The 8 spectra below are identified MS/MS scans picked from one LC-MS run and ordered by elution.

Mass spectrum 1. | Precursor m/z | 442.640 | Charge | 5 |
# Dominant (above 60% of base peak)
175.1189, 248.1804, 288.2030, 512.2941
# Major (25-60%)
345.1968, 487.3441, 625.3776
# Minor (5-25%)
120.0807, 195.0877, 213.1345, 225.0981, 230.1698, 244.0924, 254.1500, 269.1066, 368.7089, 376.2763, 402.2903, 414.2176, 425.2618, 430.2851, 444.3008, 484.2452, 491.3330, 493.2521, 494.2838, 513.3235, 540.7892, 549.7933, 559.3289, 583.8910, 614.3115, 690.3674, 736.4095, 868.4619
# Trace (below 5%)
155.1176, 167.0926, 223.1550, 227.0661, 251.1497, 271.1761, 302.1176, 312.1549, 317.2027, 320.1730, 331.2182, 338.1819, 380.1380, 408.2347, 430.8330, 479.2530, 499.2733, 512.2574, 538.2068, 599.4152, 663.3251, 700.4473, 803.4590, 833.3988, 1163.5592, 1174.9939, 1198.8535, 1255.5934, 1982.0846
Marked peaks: 167.0926 -> internal HG-CO; 175.1189 -> y1; 195.0877 -> internal HG; 213.1345 -> y3 2+; 223.1550 -> internal HL-CO; 225.0981 -> internal SH; 230.1698 -> cleaved tag; 244.0924 -> internal DQ; 251.1497 -> internal HL; 269.1066 -> internal MH; 271.1761 -> y2-NH3; 288.2030 -> y2; 320.1730 -> internal LSH-H2O; 338.1819 -> internal LSH; 368.7089 -> y6-NH3 2+; 402.2903 -> a2; 408.2347 -> y3-NH3; 425.2618 -> y3; 430.2851 -> b2; 494.2838 -> y4-H2O; 499.2733 -> b7 2+; 512.2941 -> y4; 540.7892 -> b8-H2O 2+; 549.7933 -> b8 2+; 625.3776 -> y5; 736.4095 -> y6-NH3; 803.4590 -> b5; 833.3988 -> y14 2+; 868.4619 -> y7
Top candidate: (+229.16)-ISIEMHGTLEDQLSHLR with an M+1 precursor [98%]
Chemical formula: C92[13C]4H159N26[15N]O30S | Bond coverage: 11 of 16 | Protein match: Alpha-actinin-1 (ACTN1, P12814) | Organism: Homo sapiens

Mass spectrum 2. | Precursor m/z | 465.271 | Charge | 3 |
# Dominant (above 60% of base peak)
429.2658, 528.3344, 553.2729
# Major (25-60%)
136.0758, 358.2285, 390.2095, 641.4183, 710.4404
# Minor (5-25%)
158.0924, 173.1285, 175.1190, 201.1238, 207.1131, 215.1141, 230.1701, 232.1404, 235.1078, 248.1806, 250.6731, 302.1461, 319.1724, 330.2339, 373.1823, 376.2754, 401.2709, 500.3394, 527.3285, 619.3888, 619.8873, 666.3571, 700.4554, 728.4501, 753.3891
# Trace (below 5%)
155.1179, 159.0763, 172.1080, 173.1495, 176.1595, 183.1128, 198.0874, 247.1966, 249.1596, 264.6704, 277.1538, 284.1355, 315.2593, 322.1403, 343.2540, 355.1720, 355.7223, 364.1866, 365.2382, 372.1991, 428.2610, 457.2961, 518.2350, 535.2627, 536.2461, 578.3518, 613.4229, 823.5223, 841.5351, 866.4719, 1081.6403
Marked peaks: 136.0758 -> imm Y; 158.0924 -> y1-NH3; 159.0763 -> internal AS; 173.1285 -> internal LS-CO; 175.1190 -> y1; 183.1128 -> internal LS-H2O; 201.1238 -> internal LS; 207.1131 -> internal YA-CO; 215.1141 -> y2-NH3; 230.1701 -> cleaved tag; 232.1404 -> y2; 235.1078 -> internal YA; 249.1596 -> internal LY-CO; 277.1538 -> internal LY; 302.1461 -> y3-NH3; 319.1724 -> y3; 322.1403 -> internal YAS; 330.2339 -> a1; 358.2285 -> b1; 364.1866 -> internal SLY; 372.1991 -> y4-H2O; 373.1823 -> y4-NH3; 390.2095 -> y4; 401.2709 -> a2; 429.2658 -> b2; 500.3394 -> a3; 528.3344 -> b3; 535.2627 -> y5-H2O; 536.2461 -> y5-NH3; 553.2729 -> y5; 613.4229 -> a4; 641.4183 -> b4; 666.3571 -> y6; 700.4554 -> a5; 710.4404 -> b5-H2O; 728.4501 -> b5; 753.3891 -> y7; 823.5223 -> b6-H2O; 841.5351 -> b6; 866.4719 -> y8
Top candidate: (+229.16)-QAVLSLYASGR [99%]
Chemical formula: C59[13C]4H105N16[15N]O18 | Bond coverage: 10 of 10

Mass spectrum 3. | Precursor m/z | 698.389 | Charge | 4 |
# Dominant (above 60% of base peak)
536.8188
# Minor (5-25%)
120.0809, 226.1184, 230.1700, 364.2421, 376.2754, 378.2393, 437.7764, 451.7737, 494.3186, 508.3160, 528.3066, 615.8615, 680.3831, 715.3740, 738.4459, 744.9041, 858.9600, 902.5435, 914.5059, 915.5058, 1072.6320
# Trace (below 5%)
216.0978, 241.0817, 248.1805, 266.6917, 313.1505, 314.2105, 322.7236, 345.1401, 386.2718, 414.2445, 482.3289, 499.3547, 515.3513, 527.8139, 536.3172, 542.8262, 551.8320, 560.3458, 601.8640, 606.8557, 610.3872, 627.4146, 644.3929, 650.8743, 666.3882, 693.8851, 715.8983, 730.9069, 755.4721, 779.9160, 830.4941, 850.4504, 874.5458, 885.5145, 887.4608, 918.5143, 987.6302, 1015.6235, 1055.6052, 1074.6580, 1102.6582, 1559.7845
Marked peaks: 120.0809 -> imm F; 216.0978 -> internal SQ; 226.1184 -> internal PQ; 230.1700 -> cleaved tag; 266.6917 -> y2 2+; 313.1505 -> internal PQS; 314.2105 -> b3 2+; 345.1401 -> internal SQE; 376.2754 -> y1; 378.2393 -> b4 2+; 386.2718 -> b1; 451.7737 -> b5 2+; 482.3289 -> b2-NH3; 499.3547 -> b2; 508.3160 -> b6 2+; 515.3513 -> y2-NH3; 527.8139 -> y7-H2O 2+; 528.3066 -> y7-NH3 2+; 536.8188 -> y7 2+; 542.8262 -> b7-H2O 2+; 551.8320 -> b7 2+; 606.8557 -> b8-H2O 2+; 610.3872 -> b3-NH3; 615.8615 -> b8 2+; 627.4146 -> b3; 644.3929 -> y3-NH3; 650.8743 -> y9 2+; 680.3831 -> b9 2+; 738.4459 -> b4-NH3; 744.9041 -> b10 2+; 755.4721 -> b4; 779.9160 -> y11 2+; 830.4941 -> y5-NH3; 850.4504 -> b12-NH3 2+; 858.9600 -> b12 2+; 874.5458 -> a5; 885.5145 -> b5-NH3; 887.4608 -> y13 2+; 902.5435 -> b5; 987.6302 -> a6; 1015.6235 -> b6; 1055.6052 -> y7-NH3; 1072.6320 -> y7; 1074.6580 -> a7; 1102.6582 -> b7
Top candidate: (+229.16)-RIQQFLSQEELDPQSVERK(+229.16) with an M+2 precursor [99%]
Chemical formula: C116[13C]8H204N32[15N]2O38 | Bond coverage: 13 of 18 | Protein match: ATP-binding cassette sub-family C member 3 (ABCC3, O15438) | Organism: Homo sapiens

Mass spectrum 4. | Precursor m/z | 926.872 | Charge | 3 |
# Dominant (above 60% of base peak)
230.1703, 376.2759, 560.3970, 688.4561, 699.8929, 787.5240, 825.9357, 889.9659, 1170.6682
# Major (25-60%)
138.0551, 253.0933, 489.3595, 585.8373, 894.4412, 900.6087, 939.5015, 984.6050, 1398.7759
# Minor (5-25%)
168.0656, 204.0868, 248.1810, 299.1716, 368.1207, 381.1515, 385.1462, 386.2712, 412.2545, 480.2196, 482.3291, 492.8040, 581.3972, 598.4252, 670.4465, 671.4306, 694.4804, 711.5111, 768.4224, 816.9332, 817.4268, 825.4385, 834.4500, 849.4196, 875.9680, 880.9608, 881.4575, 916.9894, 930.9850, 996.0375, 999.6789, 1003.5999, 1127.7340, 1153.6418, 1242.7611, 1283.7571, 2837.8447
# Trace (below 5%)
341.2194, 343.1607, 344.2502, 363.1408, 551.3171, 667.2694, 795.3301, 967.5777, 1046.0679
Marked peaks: 230.1703 -> cleaved tag; 253.0933 -> internal DH; 299.1716 -> internal VQA; 341.2194 -> internal QVL; 343.1607 -> internal DQV; 368.1207 -> internal DHD; 376.2759 -> y1; 381.1515 -> internal HDQ; 386.2712 -> b1; 412.2545 -> internal LVQA; 480.2196 -> internal HDQV; 482.3291 -> b2-NH3; 489.3595 -> y2; 492.8040 -> b7 2+; 560.3970 -> y3; 581.3972 -> b3-NH3; 585.8373 -> b9 2+; 598.4252 -> b3; 670.4465 -> y4-H2O; 671.4306 -> y4-NH3; 688.4561 -> y4; 694.4804 -> b4-NH3; 699.8929 -> b11 2+; 711.5111 -> b4; 768.4224 -> b12 2+; 787.5240 -> y5; 816.9332 -> b13-H2O 2+; 817.4268 -> b13-NH3 2+; 825.9357 -> b13 2+; 880.9608 -> b14-H2O 2+; 881.4575 -> b14-NH3 2+; 889.9659 -> b14 2+; 900.6087 -> y6; 930.9850 -> b15-NH3 2+; 939.5015 -> b15 2+; 967.5777 -> b7-NH3; 984.6050 -> b7; 996.0375 -> b16 2+; 999.6789 -> y7; 1127.7340 -> y8; 1153.6418 -> b9-NH3; 1170.6682 -> b9; 1242.7611 -> y9; 1283.7571 -> b10; 1398.7759 -> b11
Top candidate: (+229.16)-RIVITGDADIDHDQVLVQAIK(+229.16) with an M+1 precursor [99%]
Chemical formula: C117[13C]8H211N31[15N]2O37 | Bond coverage: 16 of 20 | Protein match: Protein 4.1 (EPB41, P11171) | Organism: Homo sapiens

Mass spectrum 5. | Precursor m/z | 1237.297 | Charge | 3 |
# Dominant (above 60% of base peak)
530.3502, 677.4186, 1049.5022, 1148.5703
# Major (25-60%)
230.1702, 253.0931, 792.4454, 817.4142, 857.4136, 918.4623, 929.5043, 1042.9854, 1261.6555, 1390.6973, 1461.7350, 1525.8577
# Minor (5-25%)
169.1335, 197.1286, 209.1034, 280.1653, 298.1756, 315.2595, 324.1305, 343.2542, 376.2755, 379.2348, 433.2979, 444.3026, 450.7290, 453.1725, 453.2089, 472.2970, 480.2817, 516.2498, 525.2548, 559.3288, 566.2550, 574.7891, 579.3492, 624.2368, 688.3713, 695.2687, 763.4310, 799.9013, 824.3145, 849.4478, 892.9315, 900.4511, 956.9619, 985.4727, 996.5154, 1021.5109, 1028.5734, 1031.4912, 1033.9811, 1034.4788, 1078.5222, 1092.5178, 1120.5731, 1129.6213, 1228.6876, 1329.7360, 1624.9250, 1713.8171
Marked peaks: 169.1335 -> internal VP-CO; 197.1286 -> internal VP; 209.1034 -> internal AH; 230.1702 -> cleaved tag; 253.0931 -> internal HD; 280.1653 -> internal PVT-H2O; 298.1756 -> internal PVT; 315.2595 -> a1; 324.1305 -> internal AHD; 343.2542 -> b1; 376.2755 -> y1; 433.2979 -> y2; 444.3026 -> a2; 453.1725 -> internal EAHD; 453.2089 -> internal TVHD; 472.2970 -> b2; 530.3502 -> y3; 559.3288 -> b3; 677.4186 -> y4; 688.3713 -> b4; 763.4310 -> y12 2+; 792.4454 -> y5; 799.9013 -> b12 2+; 817.4142 -> b5; 857.4136 -> b13 2+; 892.9315 -> b14 2+; 900.4511 -> b6-H2O; 918.4623 -> b6; 929.5043 -> y6; 956.9619 -> b15 2+; 985.4727 -> b16 2+; 1021.5109 -> a7; 1028.5734 -> y7; 1031.4912 -> b7-H2O; 1033.9811 -> b17-H2O 2+; 1034.4788 -> b17-NH3 2+; 1042.9854 -> b17 2+; 1049.5022 -> b7; 1092.5178 -> b18 2+; 1120.5731 -> a8; 1129.6213 -> y8; 1148.5703 -> b8; 1228.6876 -> y9; 1261.6555 -> b9; 1329.7360 -> y10; 1390.6973 -> b10; 1461.7350 -> b11; 1525.8577 -> y12; 1624.9250 -> y13; 1713.8171 -> b13
Top candidate: (+229.16)-LESEETMVLEAHDAQGDVPVTVTVHDFPGK(+229.16) with an M+1 precursor [99%]
Chemical formula: C157[13C]8H260N38[15N]2O54S | Bond coverage: 28 of 29 | Protein match: Complement C3 (C3, P01024) | Organism: Homo sapiens

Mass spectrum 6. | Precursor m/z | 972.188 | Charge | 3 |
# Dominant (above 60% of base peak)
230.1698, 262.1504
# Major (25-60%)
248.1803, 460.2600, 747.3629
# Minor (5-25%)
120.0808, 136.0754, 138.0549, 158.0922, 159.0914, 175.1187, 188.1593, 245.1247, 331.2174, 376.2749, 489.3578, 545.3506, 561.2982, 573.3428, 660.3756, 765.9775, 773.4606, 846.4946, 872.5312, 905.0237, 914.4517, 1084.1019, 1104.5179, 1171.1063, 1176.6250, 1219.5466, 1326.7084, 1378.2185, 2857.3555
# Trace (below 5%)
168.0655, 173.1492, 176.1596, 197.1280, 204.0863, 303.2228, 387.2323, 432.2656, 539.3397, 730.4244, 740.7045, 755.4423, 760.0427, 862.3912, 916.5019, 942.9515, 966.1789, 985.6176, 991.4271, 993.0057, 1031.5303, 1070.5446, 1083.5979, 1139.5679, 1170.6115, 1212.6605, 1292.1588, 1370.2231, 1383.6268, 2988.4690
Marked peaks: 136.0754 -> imm Y; 158.0922 -> y1-NH3; 175.1187 -> y1; 230.1698 -> cleaved tag; 245.1247 -> y2-NH3; 262.1504 -> y2; 303.2228 -> a1; 331.2174 -> b1; 432.2656 -> a2; 460.2600 -> b2; 545.3506 -> a3; 561.2982 -> y5; 573.3428 -> b3; 660.3756 -> b4; 747.3629 -> y7; 755.4423 -> b5-H2O; 765.9775 -> b10 2+; 773.4606 -> b5; 862.3912 -> y8; 872.5312 -> b6; 905.0237 -> b12 2+; 985.6176 -> b7; 991.4271 -> y9; 1070.5446 -> y17 2+; 1083.5979 -> b15 2+; 1084.1019 -> b15 2+ iso1; 1104.5179 -> y10; 1170.6115 -> y19 2+; 1171.1063 -> y19 2+ iso1; 1176.6250 -> b17 2+; 1219.5466 -> y11
Top candidate: (+229.16)-TEISLVLTSK(+229.16)YDIEDGEAIDSR with an M+2 precursor [99%]
Chemical formula: C121[13C]8H212N28[15N]2O45 | Bond coverage: 16 of 21 | Protein match: Ras GTPase-activating-like protein IQGAP2 (IQGAP2, Q13576) | Organism: Homo sapiens

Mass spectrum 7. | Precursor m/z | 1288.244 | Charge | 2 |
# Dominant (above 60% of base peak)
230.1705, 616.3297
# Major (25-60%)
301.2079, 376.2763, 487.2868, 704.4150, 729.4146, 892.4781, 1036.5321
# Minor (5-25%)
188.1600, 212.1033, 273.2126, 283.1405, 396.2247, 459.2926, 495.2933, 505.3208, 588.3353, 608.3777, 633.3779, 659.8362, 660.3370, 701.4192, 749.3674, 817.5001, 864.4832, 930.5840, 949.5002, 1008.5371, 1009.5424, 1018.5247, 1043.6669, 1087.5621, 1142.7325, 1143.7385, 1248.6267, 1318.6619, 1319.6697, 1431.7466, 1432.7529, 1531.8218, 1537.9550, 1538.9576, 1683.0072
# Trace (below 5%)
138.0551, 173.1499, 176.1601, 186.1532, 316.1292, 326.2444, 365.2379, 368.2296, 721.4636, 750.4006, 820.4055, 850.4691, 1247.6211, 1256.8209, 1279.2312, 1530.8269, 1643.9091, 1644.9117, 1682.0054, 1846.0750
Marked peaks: 212.1033 -> internal PN; 230.1705 -> cleaved tag; 273.2126 -> a1; 283.1405 -> internal PNA; 301.2079 -> b1; 316.1292 -> internal WE; 326.2444 -> internal LVL; 376.2763 -> y1; 396.2247 -> internal PNAL; 459.2926 -> a2; 487.2868 -> b2; 495.2933 -> internal PNALV; 505.3208 -> y2; 588.3353 -> a3; 608.3777 -> internal PNALVL; 616.3297 -> b3; 633.3779 -> y3; 701.4192 -> a4; 704.4150 -> y4; 729.4146 -> b4; 817.5001 -> y5; 864.4832 -> a5; 892.4781 -> b5; 930.5840 -> y6; 949.5002 -> b6; 1008.5371 -> a7; 1009.5424 -> a7 iso1; 1018.5247 -> b7-H2O; 1036.5321 -> b7; 1043.6669 -> y7; 1142.7325 -> y8; 1143.7385 -> y8 iso1; 1247.6211 -> b9; 1248.6267 -> b9 iso1; 1318.6619 -> b10; 1319.6697 -> b10 iso1; 1431.7466 -> b11; 1432.7529 -> b11 iso1; 1530.8269 -> b12; 1531.8218 -> b12 iso1; 1537.9550 -> y12; 1538.9576 -> y12 iso1; 1643.9091 -> b13; 1644.9117 -> b13 iso1; 1682.0054 -> y14; 1683.0072 -> y14 iso1
Top candidate: (+229.16)-AWELYGSPNALVLLIAQEK(+229.16) with an M+2 precursor [99%]
Chemical formula: C115[13C]8H195N25[15N]2O32 | Bond coverage: 17 of 18 | Protein match: Glutathione synthetase (GSS, P48637) | Organism: Homo sapiens

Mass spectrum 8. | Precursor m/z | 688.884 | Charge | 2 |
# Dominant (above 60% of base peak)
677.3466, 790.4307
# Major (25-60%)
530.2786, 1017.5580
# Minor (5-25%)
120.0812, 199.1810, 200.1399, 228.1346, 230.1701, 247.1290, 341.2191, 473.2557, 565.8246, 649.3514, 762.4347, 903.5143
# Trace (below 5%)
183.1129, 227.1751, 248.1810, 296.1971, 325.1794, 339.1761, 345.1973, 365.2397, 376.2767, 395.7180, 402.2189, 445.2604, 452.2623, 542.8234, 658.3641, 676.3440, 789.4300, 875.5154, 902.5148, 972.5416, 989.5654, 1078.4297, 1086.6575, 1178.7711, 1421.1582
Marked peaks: 120.0812 -> imm F; 199.1810 -> internal LI-CO; 200.1399 -> internal IN-CO; 227.1751 -> internal LI; 228.1346 -> internal IN; 230.1701 -> cleaved tag; 247.1290 -> y2; 341.2191 -> internal LIN; 345.1973 -> b1; 402.2189 -> b2; 445.2604 -> a3; 473.2557 -> b3; 530.2786 -> b4; 649.3514 -> a5; 677.3466 -> b5; 762.4347 -> a6; 790.4307 -> b6; 875.5154 -> a7; 903.5143 -> b7; 989.5654 -> a8; 1017.5580 -> b8
Top candidate: (+229.16)-DGAGFLINLID [99%]
Chemical formula: C60[13C]4H102N13[15N]O19 | Bond coverage: 9 of 10 | Protein match: Elongation factor 2 (EEF2, P13639) | Organism: Homo sapiens

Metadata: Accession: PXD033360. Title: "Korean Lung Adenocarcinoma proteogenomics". The analysed material came from Homo sapiens. The sample: material: lung tissue; clinical group: never-smoker lung adenocarcinoma without EGFR or ALK alteration; extract: tryptic peptides, high-pH reversed-phase fraction, global proteome; fraction: 20. Protease for the digest: trypsin. Mass spectrometer: Q Exactive. Fragmentation method: HCD.